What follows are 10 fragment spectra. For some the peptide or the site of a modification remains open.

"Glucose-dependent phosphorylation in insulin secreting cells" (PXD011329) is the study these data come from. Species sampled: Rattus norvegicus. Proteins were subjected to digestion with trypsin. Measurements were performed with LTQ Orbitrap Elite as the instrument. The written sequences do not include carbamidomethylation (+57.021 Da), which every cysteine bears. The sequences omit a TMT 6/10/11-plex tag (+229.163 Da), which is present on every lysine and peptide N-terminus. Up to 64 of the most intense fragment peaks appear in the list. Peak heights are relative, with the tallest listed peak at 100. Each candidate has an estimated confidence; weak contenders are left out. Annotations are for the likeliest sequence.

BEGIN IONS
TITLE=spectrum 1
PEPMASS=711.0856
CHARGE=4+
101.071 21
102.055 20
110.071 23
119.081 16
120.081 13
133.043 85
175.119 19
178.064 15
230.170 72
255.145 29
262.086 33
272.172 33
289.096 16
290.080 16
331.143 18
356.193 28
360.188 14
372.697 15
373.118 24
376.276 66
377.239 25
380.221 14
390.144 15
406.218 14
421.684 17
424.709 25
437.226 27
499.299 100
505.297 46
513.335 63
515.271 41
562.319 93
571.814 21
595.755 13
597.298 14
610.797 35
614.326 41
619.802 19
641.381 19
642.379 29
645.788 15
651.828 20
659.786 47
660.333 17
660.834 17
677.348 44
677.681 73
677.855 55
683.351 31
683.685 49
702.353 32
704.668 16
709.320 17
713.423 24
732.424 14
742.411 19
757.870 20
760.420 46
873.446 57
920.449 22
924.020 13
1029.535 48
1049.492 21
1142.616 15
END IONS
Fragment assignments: y1+ = 376.276; y2+ = 513.335; y3+ = 642.379; y5+ = 873.446; y5++ = 437.226; y7+ = 1029.535; y7++ = 515.271; y8+ = 1142.616; y8++ = 571.814; y9++ = 651.828; y10++ = 702.353; b1+ = 377.239; b2+ = 505.297; b3+ = 562.319; b5+ = 760.420; b6+ = 920.449; b7+ = 1049.492; y11-NH3++ = 757.870; b5-H2O+ = 742.411; a5+ = 732.424; CLG internal = 331.143; TCQ internal = 390.144; imm Q = 101.071; imm E = 102.055; imm H = 110.071; imm F = 120.081; imm C(cam) = 133.043; tag ion = 230.170
Candidates, best first:
- FQGPTCETCQTCLGVCAEHK (99%)
Formula: C112[13C]8H191N31[15N]2O38S4
Intensity explained: 50%
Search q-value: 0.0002
Organism: Rattus norvegicus
Order not fixed by the main ion series: P4-T5, T8-Q10, G14-V15, C16-A17

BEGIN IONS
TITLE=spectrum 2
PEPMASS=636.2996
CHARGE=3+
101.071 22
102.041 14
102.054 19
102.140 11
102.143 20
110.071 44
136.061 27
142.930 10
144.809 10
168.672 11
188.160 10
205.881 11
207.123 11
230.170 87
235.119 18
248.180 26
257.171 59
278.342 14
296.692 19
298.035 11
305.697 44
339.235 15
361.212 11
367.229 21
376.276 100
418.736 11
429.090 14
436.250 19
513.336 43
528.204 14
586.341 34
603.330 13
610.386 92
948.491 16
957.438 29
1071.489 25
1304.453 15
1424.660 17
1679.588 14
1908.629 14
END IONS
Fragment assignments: y1+ = 376.276; y2+ = 513.336; y2++ = 257.171; y3+ = 610.386; y3++ = 305.697; b1+ = 367.229; b6++ = 528.204; y4-NH3++ = 361.212; b2-H3PO4+ = 436.250; a1+ = 339.235; PH-CO internal = 207.123; PH internal = 235.119; imm Q = 101.071; imm E = 102.054; imm H = 110.071; tag ion = 230.170
Candidates, best first:
- HS(ph)YENDGGQPHK (90%)
- HSY(ph)ENDGGQPHK (5%)
Positional isomers that this scan does not fully resolve.
Formula: C73[13C]8H122N21[15N]2O28P
Intensity explained: 61%
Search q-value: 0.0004
Organism: Rattus norvegicus
Order not fixed by the main ion series: S2-D6, G7-Q9

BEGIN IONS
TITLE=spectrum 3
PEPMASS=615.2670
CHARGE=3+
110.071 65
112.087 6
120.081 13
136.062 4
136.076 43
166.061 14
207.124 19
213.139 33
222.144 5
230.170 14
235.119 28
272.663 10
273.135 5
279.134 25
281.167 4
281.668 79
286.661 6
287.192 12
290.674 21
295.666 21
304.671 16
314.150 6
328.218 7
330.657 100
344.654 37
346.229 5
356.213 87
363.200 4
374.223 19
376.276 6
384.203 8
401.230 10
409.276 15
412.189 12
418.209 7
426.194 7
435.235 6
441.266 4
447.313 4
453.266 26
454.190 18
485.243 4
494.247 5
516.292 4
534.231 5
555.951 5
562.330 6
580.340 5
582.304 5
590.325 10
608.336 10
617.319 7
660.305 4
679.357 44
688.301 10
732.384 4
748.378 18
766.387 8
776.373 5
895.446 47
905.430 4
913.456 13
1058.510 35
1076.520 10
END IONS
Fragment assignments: y2+ = 279.134; y3+ = 435.235; y4+ = 582.304; y5+ = 679.357; b1+ = 287.192; b2+ = 454.190; b4+ = 688.301; b4++ = 344.654; y3-NH3+ = 418.209; y6-H3PO4+ = 748.378; y7-H3PO4+ = 895.446; y8-H3PO4+ = 1058.510; b2-H3PO4+ = 356.213; b3-H3PO4+ = 453.266; b4-H3PO4+ = 590.325; b4-H3PO4++ = 295.666; b7-H3PO4++ = 534.231; a4+ = 660.305; PH-CO internal = 207.124; PH internal = 235.119; PFR internal = 401.230; imm H = 110.071; imm R-NH3 = 112.087; imm F = 120.081; imm Y = 136.076; tag ion = 230.170
Candidates, best first:
- GS(ph)PHYFS(ph)PFRPY (95%)
Formula: C79[13C]4H113N18[15N]O25P2
Intensity explained: 56%
Organism: Rattus norvegicus
Order not fixed by the main ion series: P3-H4, Y5-S7, P11-Y12

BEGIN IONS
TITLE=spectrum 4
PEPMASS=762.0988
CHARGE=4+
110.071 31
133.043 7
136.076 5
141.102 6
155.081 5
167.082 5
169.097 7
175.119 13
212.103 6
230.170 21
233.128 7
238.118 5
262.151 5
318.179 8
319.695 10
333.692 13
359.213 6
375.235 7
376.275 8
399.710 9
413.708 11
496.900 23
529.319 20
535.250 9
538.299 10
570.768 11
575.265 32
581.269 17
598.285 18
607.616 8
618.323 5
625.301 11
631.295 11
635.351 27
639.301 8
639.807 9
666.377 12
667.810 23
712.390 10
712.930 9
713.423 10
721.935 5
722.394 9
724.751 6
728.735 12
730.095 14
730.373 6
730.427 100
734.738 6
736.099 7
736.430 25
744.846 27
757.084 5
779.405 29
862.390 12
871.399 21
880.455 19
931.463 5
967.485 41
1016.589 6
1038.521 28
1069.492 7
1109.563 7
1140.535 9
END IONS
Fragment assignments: y1+ = 175.119; y2+ = 262.151; y3+ = 375.235; y4+ = 538.299; y5+ = 635.351; y5++ = 318.179; y7+ = 779.405; y8+ = 880.455; y9+ = 967.485; y10+ = 1038.521; y11+ = 1109.563; b1+ = 359.213; b3+ = 529.319; b4+ = 666.377; b4++ = 333.692; b5++ = 413.708; b8+ = 1069.492; b8++ = 535.250; b9+ = 1140.535; b9++ = 570.768; b10++ = 639.301; b11++ = 667.810; b13++ = 744.846; b13+++ = 496.900; y5-NH3+ = 618.323; b16-H3PO4++ = 871.399; PA-CO internal = 141.102; GP internal = 155.081; PA internal = 169.097; GPG internal = 212.103; imm H = 110.071; imm C(cam) = 133.043; imm Y = 136.076; tag ion = 230.170; b10++ isotope = 639.807
Candidates, best first:
- ELGHCGGEAHGPGPSS(ph)PAASTGSPYLSR (80%)
- ELGHCGGEAHGPGPS(ph)SPAASTGSPYLSR (20%)
Positional isomers that this scan does not fully resolve.
Organism: Rattus norvegicus

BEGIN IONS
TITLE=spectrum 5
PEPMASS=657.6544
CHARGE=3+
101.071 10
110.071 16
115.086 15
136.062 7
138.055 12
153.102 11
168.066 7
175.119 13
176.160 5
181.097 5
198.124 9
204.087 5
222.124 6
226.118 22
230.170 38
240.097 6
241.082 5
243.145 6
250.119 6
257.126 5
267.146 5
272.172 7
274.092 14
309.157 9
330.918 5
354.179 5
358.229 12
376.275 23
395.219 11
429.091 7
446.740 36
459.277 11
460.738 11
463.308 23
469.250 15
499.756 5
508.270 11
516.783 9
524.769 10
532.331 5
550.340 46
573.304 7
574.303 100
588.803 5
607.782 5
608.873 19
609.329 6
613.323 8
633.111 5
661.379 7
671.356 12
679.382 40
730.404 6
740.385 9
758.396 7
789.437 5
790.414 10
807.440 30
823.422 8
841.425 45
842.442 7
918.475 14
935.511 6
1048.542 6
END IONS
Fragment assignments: y1+ = 376.275; y2+ = 463.308; y3+ = 550.340; y4+ = 679.382; y5+ = 807.440; y7++ = 516.783; b1+ = 358.229; b2+ = 459.277; b3+ = 574.303; b4+ = 671.356; y3-H2O+ = 532.331; y4-H2O+ = 661.379; y5-H2O+ = 789.437; y5-NH3+ = 790.414; y5-H2O++ = 395.219; y6-NH3+ = 918.475; y7-NH3++ = 508.270; b5-H2O+ = 740.385; b6-H3PO4+ = 841.425; PQ-CO internal = 198.124; PQ internal = 226.118; QQ internal = 257.126; PQQ internal = 354.179; imm Q = 101.071; tag ion = 230.170
Candidates, best first:
- QTDPST(ph)PQQESSK (85%)
- QTDPS(ph)TPQQESSK (15%)
Positional isomers that this scan does not fully resolve.
Formula: C73[13C]8H134N19[15N]2O33P
Intensity explained: 60%
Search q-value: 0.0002
Order not fixed by the main ion series: S5-T6, P7-Q8

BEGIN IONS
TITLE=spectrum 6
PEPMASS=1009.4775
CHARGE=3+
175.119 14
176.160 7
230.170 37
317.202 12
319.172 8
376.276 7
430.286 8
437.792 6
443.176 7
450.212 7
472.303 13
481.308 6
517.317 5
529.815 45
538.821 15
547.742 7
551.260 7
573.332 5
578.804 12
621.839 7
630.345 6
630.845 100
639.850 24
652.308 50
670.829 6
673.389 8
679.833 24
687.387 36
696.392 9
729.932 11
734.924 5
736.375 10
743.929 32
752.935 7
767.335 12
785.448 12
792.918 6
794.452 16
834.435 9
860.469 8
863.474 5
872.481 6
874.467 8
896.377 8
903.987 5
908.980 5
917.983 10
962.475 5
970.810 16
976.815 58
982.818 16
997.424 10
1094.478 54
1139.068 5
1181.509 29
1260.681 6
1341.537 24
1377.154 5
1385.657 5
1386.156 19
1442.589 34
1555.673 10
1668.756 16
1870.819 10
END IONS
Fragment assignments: y1+ = 175.119; y3+ = 319.172; y4+ = 450.212; y5+ = 551.260; y6+ = 652.308; y7+ = 767.335; y8+ = 896.377; y9+ = 997.424; y10+ = 1094.478; y10++ = 547.742; y11+ = 1181.509; y12+ = 1341.537; y13+ = 1442.589; y14+ = 1555.673; y15+ = 1668.756; y17+ = 1870.819; b1+ = 317.202; b2+ = 430.286; b3+ = 517.317; b4++ = 437.792; b6++ = 578.804; b8++ = 679.833; b9++ = 736.375; b10++ = 792.918; b5-H3PO4++ = 472.303; b6-H3PO4++ = 529.815; b7-H3PO4++ = 573.332; b8-H3PO4+ = 1260.681; b8-H3PO4++ = 630.845; b8-H2O++ = 670.829; b9-H3PO4++ = 687.387; b10-H3PO4++ = 743.929; b11-H3PO4++ = 794.452; b11-H2O++ = 834.435; b12-H3PO4++ = 874.467; b13-H3PO4++ = 917.983; b17-H3PO4++ = 1139.068; p-H3PO4+++ = 976.815; PTED internal = 443.176; tag ion = 230.170
Candidates, best first:
- SLSKS(ph)DSDLLTCSPTEDTTMGSR (95%)
Formula: C114[13C]8H207N30[15N]2O50PS2
Intensity explained: 78%
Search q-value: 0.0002
Organism: Rattus norvegicus
Order not fixed by the main ion series: S5-D6, S7-D8, G21-S22

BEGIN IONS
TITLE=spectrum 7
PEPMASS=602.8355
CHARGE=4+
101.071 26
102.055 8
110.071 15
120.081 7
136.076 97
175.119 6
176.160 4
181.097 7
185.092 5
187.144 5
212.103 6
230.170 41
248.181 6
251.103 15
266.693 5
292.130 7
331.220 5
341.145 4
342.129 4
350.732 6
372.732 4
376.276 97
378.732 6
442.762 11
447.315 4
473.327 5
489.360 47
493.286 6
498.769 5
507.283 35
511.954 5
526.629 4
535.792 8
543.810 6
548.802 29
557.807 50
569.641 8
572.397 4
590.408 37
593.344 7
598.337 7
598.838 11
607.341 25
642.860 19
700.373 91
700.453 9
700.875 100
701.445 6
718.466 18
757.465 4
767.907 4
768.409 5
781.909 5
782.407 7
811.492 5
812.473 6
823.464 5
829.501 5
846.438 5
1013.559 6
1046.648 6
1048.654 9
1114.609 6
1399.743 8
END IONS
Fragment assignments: y1+ = 376.276; y2+ = 489.360; y3+ = 590.408; y4+ = 718.466; b5++ = 378.732; b6++ = 442.762; b7+ = 1013.559; b7++ = 507.283; b8+ = 1114.609; b8++ = 557.807; b9++ = 607.341; b10++ = 642.860; b11+ = 1399.743; b11++ = 700.373; b12++ = 781.909; y3-H2O+ = 572.397; y4-H2O+ = 700.453; y4-NH3+ = 701.445; y4-H2O++ = 350.732; y5-NH3+ = 829.501; b7-NH3++ = 498.769; b8-H2O++ = 548.802; YQ internal = 292.130; imm Q = 101.071; imm E = 102.055; imm Y = 136.076; tag ion = 230.170; b11++ isotope = 700.875; b12++ isotope = 782.407
Candidates, best first:
- RVEAAQETVADYQQTIK (99%)
Formula: C99[13C]8H176N26[15N]2O34
Intensity explained: 79%
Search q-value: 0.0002
Order not fixed by the main ion series: R1-A5

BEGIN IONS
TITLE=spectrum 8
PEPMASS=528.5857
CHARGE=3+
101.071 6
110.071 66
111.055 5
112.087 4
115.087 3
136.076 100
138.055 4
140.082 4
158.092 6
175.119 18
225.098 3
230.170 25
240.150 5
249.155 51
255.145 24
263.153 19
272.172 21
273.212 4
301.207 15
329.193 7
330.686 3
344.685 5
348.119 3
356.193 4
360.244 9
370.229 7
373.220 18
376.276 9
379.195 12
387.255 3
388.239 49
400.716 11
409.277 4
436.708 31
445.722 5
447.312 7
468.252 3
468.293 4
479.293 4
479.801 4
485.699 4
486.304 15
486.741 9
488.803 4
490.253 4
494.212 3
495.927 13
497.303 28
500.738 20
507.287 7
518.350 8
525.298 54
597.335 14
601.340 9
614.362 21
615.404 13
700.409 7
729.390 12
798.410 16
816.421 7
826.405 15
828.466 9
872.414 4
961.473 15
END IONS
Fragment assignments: y1+ = 175.119; y2+ = 272.172; y3+ = 373.220; y4+ = 486.304; y5+ = 614.362; y6+ = 729.390; b1+ = 301.207; b2+ = 388.239; b3+ = 525.298; b3++ = 263.153; b4++ = 344.685; b6++ = 485.699; y1-NH3+ = 158.092; y2-NH3+ = 255.145; y3-NH3+ = 356.193; y4-H2O+ = 468.293; y5-NH3+ = 597.335; y7-H3PO4+ = 798.410; y8-H3PO4+ = 961.473; b2-H2O+ = 370.229; b3-H2O+ = 507.287; b5-H3PO4++ = 379.195; b6-H3PO4+ = 872.414; b6-H3PO4++ = 436.708; b7-H3PO4++ = 500.738; a1+ = 273.212; a2+ = 360.244; a3+ = 497.303; p-H3PO4+++ = 495.927; SH internal = 225.098; imm Q = 101.071; imm H = 110.071; imm R-NH3 = 112.087; imm Y = 136.076; tag ion = 230.170
Candidates, best first:
- ASHYS(ph)DQLTPR (99%)
Formula: C62[13C]4H104N18[15N]O24P
Intensity explained: 75%
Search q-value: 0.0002
Order not fixed by the main ion series: none

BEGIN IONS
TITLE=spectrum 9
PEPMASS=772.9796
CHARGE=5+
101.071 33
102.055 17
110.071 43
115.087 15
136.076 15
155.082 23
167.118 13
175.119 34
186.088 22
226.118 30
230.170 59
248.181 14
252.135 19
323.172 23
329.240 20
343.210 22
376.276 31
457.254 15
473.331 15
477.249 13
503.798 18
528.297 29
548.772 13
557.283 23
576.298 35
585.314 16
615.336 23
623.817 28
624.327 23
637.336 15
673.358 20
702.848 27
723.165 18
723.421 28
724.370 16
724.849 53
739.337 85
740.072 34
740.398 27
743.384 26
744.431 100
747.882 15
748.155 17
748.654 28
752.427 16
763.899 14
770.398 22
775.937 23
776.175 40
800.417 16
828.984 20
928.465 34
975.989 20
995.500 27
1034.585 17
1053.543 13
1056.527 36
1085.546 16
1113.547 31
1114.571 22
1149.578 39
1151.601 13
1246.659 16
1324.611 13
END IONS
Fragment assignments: y1+ = 175.119; y3+ = 343.210; y4+ = 457.254; y5+ = 585.314; y7+ = 770.398; y9+ = 995.500; y11+ = 1149.578; y12++ = 623.817; b4+ = 528.297; b5+ = 615.336; b6+ = 743.384; b7+ = 800.417; b8+ = 928.465; b9+ = 1056.527; b10+ = 1113.547; GPP internal = 252.135; PPQ internal = 323.172; PPPQG internal = 477.249; imm Q = 101.071; tag ion = 230.170
Candidates, best first:
- GPSGSQGQQGPPQGSLGPPPQGGM(ox)QGPPGPQGQQNPAR (90%)
Formula: C158[13C]4H255N52[15N]O55S
Intensity explained: 33%
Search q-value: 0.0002
Organism: Rattus norvegicus
Order not fixed by the main ion series: G1-G4, P11-G26, P28-G29, P30-Q31, G32-Q33, P36-A37

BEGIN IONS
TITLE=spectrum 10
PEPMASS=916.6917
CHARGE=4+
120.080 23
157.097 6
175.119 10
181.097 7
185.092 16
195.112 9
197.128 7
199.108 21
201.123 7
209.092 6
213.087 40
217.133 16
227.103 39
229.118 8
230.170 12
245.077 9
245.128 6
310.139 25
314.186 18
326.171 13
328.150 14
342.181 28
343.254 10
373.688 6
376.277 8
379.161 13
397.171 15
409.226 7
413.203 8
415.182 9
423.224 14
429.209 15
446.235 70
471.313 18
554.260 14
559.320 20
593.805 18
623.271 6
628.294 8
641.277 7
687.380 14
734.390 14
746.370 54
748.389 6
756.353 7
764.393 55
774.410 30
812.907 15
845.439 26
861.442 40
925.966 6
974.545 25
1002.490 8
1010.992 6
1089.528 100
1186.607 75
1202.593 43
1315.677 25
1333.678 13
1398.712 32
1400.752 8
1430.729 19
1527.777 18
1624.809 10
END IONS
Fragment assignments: y1+ = 175.119; y4+ = 446.235; y5+ = 559.320; y6+ = 687.380; y7+ = 774.410; y8+ = 861.442; y11+ = 1186.607; y11++ = 593.805; y12+ = 1333.678; y13+ = 1430.729; y14+ = 1527.777; y14++ = 764.393; b1+ = 343.254; b2+ = 471.313; b4+ = 746.370; b5+ = 845.439; b8+ = 1202.593; b9+ = 1315.677; y2-NH3+ = 245.128; y4-NH3+ = 429.209; b10-H3PO4+ = 1398.712; b12-H3PO4+ = 1624.809; SP-CO internal = 157.097; SP internal = 185.092; PP internal = 195.112; PE-CO internal = 199.108; LS internal = 201.123; PE-H2O internal = 209.092; PD internal = 213.087; PE internal = 227.103; VE internal = 229.118; ED internal = 245.077; PET-H2O internal = 310.139; PDL internal = 326.171; PET internal = 328.150; PPF internal = 342.181; PDLS internal = 413.203; PETS internal = 415.182; PPFPD internal = 554.260; PDLSSQ internal = 628.294; PEPETS internal = 641.277; imm F = 120.080; tag ion = 230.170
Candidates, best first:
- LQCDVEDIIT(ph)PEPETSPPFPDLSSQLPSSR (95%)
Formula: C153[13C]4H249N37[15N]O58PS
Intensity explained: 75%
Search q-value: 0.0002
Organism: Rattus norvegicus
Order not fixed by the main ion series: C3-D4, E6-I8, T10-S16, P20-L22, P27-S29